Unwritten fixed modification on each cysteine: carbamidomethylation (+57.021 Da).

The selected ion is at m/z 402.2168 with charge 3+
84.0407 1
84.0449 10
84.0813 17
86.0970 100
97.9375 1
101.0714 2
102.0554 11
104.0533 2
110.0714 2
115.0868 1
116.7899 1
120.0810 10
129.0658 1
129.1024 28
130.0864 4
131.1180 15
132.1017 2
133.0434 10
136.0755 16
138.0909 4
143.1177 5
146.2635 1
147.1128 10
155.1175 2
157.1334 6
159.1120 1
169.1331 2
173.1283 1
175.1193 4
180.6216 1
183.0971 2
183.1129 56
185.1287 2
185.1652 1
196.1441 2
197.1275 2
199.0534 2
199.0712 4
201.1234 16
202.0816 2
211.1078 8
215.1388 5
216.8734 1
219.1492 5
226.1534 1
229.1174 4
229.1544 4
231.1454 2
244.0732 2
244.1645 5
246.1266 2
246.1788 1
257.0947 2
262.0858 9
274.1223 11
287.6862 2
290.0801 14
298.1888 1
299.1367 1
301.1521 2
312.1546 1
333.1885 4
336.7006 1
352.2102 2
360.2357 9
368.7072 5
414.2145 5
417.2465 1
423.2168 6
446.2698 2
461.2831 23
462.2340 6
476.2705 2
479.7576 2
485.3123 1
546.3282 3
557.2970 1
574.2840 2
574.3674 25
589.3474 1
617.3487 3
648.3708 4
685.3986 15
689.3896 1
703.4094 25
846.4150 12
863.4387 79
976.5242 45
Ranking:
  EVLCELTGRK: confident, 99%
Modified residues: only the fixed ones | Chemical formula: C50H89N15O17S | Share of listed intensity explained: 69% | Bond coverage: 7 of 9 | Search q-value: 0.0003 | Source protein: Pyruvate dehydrogenase E1 component subunit alpha (NEMVEDRAFT_v1g233533, A7SRY1) | Protein's organism: Nematostella vectensis
Ions assigned: 84.0449 imm(E-18), 84.0813 imm(K-17), 86.0970 imm(L/I), 102.0554 a1, 129.1024 y1-18, 130.0864 y1-17, 133.0434 imm(C(cam)), 147.1128 y1, 180.6216 y3^2+, 197.1275 int(LT-18), 201.1234 a2, 211.1078 b2-18, 215.1388 int(LT), 229.1174 b2, 231.1454 y4^2+, 246.1266 int(LC-28), 262.0858 int(CE-28), 274.1223 int(LC), 287.6862 y5^2+, 290.0801 int(CE), 352.2102 y6^2+, 360.2357 y3, 423.2168 y7-18^2+, 461.2831 y4, 479.7576 y8-18^2+, 574.3674 y5, 685.3986 y6-18, 703.4094 y6, 846.4150 y7-17, 863.4387 y7, 976.5242 y8

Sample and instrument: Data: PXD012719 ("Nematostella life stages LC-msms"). The sample material stems from Nematostella vectensis. Protease used: trypsin. Data acquired on Q Exactive. Fragments with a clear isotope pattern were recalculated as singly charged ions.